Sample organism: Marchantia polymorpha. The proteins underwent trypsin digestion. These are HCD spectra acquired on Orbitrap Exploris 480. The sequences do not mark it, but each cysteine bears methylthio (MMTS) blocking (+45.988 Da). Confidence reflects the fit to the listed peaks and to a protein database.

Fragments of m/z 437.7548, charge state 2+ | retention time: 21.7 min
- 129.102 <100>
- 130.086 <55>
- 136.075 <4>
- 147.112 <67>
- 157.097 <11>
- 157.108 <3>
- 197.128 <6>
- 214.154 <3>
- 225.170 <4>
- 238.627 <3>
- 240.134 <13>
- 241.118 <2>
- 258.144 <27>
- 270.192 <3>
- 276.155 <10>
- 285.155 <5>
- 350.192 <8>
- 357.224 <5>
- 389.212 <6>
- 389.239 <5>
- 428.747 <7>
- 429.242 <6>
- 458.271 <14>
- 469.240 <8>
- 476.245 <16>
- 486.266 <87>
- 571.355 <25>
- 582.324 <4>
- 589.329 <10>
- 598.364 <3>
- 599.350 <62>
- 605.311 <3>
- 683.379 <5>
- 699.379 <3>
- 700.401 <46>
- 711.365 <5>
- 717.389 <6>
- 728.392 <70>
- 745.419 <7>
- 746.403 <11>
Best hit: RISELEK (confidence 90%)
Precursor mass error: +3.5 ppm
Measured neutral mass: 873.495 Da
Order not fixed by the main ion series: R1-I2
What each peak is: 129.102 y1-H2O | 130.086 y1-NH3 | 147.112 y1 | 258.144 y2-H2O | 270.192 b2 | 276.155 y2 | 357.224 b3 | 389.239 y3 | 428.747 parent-H2O^2+ | 429.242 parent-NH3^2+ | 458.271 a4 | 469.240 b4-NH3 | 486.266 b4 | 571.355 a5 | 582.324 b5-NH3 | 599.350 b5 | 605.311 y5 | 700.401 a6 | 711.365 b6-NH3 | 728.392 b6